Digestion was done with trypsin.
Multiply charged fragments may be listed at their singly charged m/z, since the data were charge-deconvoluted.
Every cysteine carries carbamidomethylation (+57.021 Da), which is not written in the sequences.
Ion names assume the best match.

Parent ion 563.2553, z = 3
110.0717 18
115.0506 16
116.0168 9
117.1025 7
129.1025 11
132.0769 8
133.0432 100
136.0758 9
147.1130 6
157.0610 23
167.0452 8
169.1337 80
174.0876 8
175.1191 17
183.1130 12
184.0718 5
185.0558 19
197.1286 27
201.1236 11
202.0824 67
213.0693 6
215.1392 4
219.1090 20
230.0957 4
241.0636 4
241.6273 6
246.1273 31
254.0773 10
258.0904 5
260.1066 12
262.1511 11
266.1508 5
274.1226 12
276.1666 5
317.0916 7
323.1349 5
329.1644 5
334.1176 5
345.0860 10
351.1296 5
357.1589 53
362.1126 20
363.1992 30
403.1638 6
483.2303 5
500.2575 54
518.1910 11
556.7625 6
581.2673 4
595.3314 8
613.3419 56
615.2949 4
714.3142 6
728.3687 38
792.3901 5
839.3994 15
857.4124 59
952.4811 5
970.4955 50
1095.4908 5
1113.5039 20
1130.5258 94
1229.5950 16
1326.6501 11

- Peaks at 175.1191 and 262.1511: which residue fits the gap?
  The spacing comes out at 87.0320. That corresponds to serine (S), residue mass 87.0320.

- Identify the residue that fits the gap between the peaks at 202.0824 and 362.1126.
  Observed difference: 160.0302. Matching residue: cysteine (C) with carbamidomethylation. Residue mass: 160.0306.

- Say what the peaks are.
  {"175.1191": "y1", "262.1511": "y2", "363.1992": "y3", "500.2575": "y4", "613.3419": "y5", "728.3687": "y6", "857.4124": "y7", "970.4955": "y8", "1130.5258": "y9", "1229.5950": "y10", "615.2949": "y10^2", "1326.6501": "y11", "202.0824": "b2", "362.1126": "b3", "483.2303": "y4-NH3", "241.6273": "y4-H2O^2", "595.3314": "y5-H2O", "839.3994": "y7-H2O", "952.4811": "y8-H2O", "1113.5039": "y9-NH3", "556.7625": "y9-H2O^2", "184.0718": "b2-H2O", "185.0558": "b2-NH3", "345.0860": "b3-NH3", "174.0876": "a2", "334.1176": "a3", "169.1337": "PV-CO internal", "197.1286": "PV internal", "230.0957": "CP-CO internal", "246.1273": "CL-CO internal", "258.0904": "CP internal", "260.1066": "VC internal", "274.1226": "CL internal", "357.1589": "CPV internal", "403.1638": "CLE internal", "518.1910": "CLED internal", "714.3142": "PVCLED internal", "110.0717": "H immonium", "133.0432": "C(cam) immonium"}

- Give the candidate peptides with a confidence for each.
  SNCPVCLEDIHTSR
Match probability: 99%

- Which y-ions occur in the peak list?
  y1, y2, y3, y4, y5, y6, y7, y8, y9, y10 and y11.

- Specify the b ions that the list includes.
  b2 and b3.

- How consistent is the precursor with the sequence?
  m/z calculated: 563.2557. Resulting error: -0.8 ppm.

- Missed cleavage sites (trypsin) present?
  There are none.